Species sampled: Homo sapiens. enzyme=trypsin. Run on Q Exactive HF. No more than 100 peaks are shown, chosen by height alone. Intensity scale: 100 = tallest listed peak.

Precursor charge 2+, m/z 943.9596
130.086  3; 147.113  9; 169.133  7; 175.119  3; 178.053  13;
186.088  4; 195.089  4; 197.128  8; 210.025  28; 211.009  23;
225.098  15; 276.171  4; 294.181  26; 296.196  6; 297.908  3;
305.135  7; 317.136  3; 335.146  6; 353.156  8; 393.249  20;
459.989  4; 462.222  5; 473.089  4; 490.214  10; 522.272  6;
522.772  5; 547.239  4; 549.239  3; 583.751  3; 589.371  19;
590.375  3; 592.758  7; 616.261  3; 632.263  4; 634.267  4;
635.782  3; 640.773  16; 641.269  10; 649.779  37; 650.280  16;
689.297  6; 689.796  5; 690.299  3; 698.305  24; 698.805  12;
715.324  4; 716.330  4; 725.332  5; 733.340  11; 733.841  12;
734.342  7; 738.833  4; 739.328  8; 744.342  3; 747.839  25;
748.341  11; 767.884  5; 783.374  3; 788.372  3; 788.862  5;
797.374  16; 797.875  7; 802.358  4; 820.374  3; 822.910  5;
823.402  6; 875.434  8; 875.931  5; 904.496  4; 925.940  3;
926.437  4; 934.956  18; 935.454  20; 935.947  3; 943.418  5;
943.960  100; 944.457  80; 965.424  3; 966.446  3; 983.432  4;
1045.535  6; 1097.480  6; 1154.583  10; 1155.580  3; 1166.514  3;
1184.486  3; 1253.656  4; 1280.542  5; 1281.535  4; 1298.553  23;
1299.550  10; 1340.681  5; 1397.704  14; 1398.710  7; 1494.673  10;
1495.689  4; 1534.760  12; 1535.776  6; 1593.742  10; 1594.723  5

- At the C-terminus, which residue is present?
  Lysine (K).

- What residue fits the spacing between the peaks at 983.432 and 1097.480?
  Between the peaks lies a gap of 114.048, matching asparagine (N), for which the residue mass is 114.043.

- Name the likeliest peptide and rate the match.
  HSQHGSVSYNSNPVVFK
Confidence in the match: very strong, 99%

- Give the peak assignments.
  y1-NH3 (130.086), y1 (147.113), int. PV-CO (169.133), int. HG (195.089), int. PV (197.128), b2 (225.098), y2-H2O (276.171), y2 (294.181), int. PVV (296.196), b3-H2O (335.146), b3 (353.156), y3 (393.249), a4 (462.222), b4 (490.214), b5 (547.239), b10 2+ (549.239), b11-H2O 2+ (583.751), y5 (589.371), y5 isotope (590.375), b11 2+ (592.758), b6-H2O (616.261), b6 (634.267), b12-H2O 2+ (640.773), b12-H2O 2+ isotope (641.269), b12 2+ (649.779), b12 2+ isotope (650.280), b13-H2O 2+ (689.297), b13-H2O 2+ isotope (689.796), b13-H2O 2+ 2nd isotope (690.299), b13 2+ (698.305), b13 2+ isotope (698.805), b7-H2O (715.324), b7-H2O isotope (716.330), b7 (733.340), b7 isotope (734.342), b14-H2O 2+ (738.833), b14-NH3 2+ (739.328), b14 2+ (747.839), b14 2+ isotope (748.341), y14 2+ (767.884), b15-H2O 2+ (788.372), b15-NH3 2+ (788.862), b15 2+ (797.374), b15 2+ isotope (797.875), b8-H2O (802.358), b8 (820.374), y15-H2O 2+ (822.910), y15-NH3 2+ (823.402), y16 2+ (875.434), y16 2+ isotope (875.931), y8 (904.496), precursor-H2O 2+ (934.956), precursor-H2O 2+ isotope (935.454), precursor 2+ (943.960), precursor 2+ isotope (944.457), b9-H2O (965.424), b9 (983.432), b10 (1097.480), y10 (1154.583), y10 isotope (1155.580), y11 (1253.656), b12-H2O (1280.542), b12-H2O isotope (1281.535), b12 (1298.553), b12 isotope (1299.550), y12 (1340.681), y13 (1397.704), y13 isotope (1398.710), b14 (1494.673), b14 isotope (1495.689), y14 (1534.760), y14 isotope (1535.776), b15 (1593.742)

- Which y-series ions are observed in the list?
  y1, y2, y3, y5, y8, y10, y11, y12, y13, y14 and y16.

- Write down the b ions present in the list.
  b2, b3, b4, b5, b6, b7, b8, b9, b10, b11, b12, b13, b14 and b15.

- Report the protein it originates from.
  Filaggrin (FLG, P20930), residues 3993 to 4009.

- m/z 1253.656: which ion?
  The annotation at m/z 1253.656 is y11, which stands for the last 11 residues (VSYNSNPVVFK), charge 1+.